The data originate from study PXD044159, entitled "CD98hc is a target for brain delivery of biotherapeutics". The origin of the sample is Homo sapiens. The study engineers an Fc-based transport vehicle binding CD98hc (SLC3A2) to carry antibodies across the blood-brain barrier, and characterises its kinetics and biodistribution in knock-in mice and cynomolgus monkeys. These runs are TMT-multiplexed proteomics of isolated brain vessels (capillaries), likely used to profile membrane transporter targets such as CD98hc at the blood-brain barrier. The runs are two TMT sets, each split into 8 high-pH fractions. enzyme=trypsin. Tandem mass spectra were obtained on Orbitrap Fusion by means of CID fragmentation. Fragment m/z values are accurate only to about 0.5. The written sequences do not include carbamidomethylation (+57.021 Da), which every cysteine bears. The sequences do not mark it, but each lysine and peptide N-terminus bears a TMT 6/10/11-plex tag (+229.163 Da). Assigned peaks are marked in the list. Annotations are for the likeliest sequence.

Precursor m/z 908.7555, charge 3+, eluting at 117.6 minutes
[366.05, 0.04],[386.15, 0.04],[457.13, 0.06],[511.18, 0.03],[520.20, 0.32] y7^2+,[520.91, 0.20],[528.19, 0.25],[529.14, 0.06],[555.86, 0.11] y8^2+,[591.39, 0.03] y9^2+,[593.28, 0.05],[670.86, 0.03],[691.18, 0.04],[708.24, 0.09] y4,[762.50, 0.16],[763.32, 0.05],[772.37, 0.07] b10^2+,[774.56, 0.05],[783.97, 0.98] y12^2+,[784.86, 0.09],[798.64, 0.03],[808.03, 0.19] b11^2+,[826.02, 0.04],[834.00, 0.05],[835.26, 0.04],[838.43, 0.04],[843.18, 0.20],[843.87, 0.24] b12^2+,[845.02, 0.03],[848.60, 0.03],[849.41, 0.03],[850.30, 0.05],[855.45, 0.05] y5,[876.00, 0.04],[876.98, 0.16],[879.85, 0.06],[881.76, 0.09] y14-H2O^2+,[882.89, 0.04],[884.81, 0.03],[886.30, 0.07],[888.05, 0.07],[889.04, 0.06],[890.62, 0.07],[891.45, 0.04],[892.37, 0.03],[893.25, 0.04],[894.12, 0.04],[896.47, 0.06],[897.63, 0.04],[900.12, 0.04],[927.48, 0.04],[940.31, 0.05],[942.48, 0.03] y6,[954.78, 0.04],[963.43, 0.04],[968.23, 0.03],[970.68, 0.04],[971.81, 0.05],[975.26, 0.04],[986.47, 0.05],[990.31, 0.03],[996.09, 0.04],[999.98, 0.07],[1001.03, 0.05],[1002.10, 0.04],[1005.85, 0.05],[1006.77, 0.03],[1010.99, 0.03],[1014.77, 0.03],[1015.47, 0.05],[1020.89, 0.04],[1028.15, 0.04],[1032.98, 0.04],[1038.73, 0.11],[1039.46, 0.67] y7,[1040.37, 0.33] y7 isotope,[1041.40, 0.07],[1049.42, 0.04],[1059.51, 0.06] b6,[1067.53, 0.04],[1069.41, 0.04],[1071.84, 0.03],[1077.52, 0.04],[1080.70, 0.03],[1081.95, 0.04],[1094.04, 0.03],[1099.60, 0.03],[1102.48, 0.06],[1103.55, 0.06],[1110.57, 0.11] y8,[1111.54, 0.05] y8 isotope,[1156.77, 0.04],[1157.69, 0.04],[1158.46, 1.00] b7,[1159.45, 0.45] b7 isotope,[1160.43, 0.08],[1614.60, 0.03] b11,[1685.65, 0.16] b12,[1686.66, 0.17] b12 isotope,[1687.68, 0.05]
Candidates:
#1 LYDYCDVPQCAAPSFDCGK (confidence 0.99)
Mods: only the fixed ones
Elemental formula: C113[13C]8H180N26[15N]2O37S3
Calculated mass: 2723.2435 Da
Precursor error: +0.4 ppm
Bond coverage: 8 of 18
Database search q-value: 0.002
Species: Homo sapiens
Neutral mass: 2723.245 Da
Residues the ladder does not order: L1-D6, P8-C10, D16-K19